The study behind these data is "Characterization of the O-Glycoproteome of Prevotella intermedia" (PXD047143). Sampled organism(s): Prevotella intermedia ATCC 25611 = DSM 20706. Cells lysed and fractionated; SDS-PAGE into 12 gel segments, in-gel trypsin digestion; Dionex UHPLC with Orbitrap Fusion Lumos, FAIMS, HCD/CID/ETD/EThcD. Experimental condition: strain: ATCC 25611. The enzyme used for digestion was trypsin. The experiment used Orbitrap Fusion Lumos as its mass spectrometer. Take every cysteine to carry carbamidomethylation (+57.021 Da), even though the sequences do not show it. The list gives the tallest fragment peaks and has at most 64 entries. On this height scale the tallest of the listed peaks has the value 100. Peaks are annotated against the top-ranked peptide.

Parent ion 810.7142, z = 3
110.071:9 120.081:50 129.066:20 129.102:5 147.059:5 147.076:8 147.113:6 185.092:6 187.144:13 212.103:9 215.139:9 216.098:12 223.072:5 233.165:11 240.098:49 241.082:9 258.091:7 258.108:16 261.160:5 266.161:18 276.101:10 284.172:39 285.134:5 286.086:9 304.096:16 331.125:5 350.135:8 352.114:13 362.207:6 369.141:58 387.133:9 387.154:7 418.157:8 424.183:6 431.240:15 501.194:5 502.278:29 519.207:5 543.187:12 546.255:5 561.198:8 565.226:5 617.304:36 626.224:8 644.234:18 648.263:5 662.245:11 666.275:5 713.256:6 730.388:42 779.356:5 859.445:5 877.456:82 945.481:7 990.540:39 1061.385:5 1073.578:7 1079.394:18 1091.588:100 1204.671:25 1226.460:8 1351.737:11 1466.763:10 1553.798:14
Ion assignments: no ion series assigned
Best hit: unknown
Observed mass: 2429.121 Da